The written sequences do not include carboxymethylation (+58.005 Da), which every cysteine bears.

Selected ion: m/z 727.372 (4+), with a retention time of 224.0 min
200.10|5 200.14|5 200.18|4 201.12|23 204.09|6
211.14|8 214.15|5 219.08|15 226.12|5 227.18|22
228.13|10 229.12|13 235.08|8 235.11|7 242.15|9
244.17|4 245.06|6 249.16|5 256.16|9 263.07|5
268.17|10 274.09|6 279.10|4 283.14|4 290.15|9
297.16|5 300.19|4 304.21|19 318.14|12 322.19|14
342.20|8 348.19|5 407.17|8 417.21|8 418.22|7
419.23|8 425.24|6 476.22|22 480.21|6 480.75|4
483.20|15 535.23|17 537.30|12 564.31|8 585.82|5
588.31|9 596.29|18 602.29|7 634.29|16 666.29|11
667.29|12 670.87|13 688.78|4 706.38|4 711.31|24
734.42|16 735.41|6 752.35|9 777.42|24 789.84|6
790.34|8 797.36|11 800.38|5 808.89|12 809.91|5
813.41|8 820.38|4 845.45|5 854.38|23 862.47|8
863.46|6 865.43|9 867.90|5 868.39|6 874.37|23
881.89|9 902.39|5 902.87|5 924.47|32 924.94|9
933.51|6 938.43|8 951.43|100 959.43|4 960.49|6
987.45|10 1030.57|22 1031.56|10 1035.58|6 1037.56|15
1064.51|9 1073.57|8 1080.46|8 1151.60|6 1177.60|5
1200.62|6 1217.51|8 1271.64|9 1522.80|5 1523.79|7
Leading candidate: M[Oxidation]ATGLYHCKPLVDILILPGYVQACR
Estimated probability: 99%
Chemical formula: C130H208N32O37S3
Theoretical neutral mass: 2905.4540 Da
Bond coverage: 12 of 24
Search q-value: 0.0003
Order not fixed by the main ion series: M1-A2, T3-H7, C8-D13, A23-R25
Ions assigned: 407.17 [y3 +ACR]; 204.09 [y3++]; 535.23 [y4 +Q]; 634.29 [y5 +V]; 797.36 [y6 +Y]; 854.38 [y7 +G]; 951.43 [y8 +P]; 476.22 [y8++]; 1064.51 [y9 +L]; 1177.60 [y10 +I]; 706.38 [y18+++]; 219.08 [b2 +M[Oxidation]A]; 790.34 [b7]; 752.35 [b13++]; 808.89 [b14++ +I]; 865.43 [b15++ +L]; 1200.62 [y20-NH3++]; 800.38 [b14-NH3++]; 268.17 [int(LPG)]; 318.14 [int(PGY)]; 417.21 [int(PGYV)]; 425.24 [int(PLVD)]

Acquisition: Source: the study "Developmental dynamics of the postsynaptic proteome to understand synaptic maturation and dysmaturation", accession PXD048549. Organisms in this study: Callithrix jacchus and Mus musculus. Proteins were cut into peptides with trypsin. Spectra were recorded on Q Exactive HF-X using HCD fragmentation.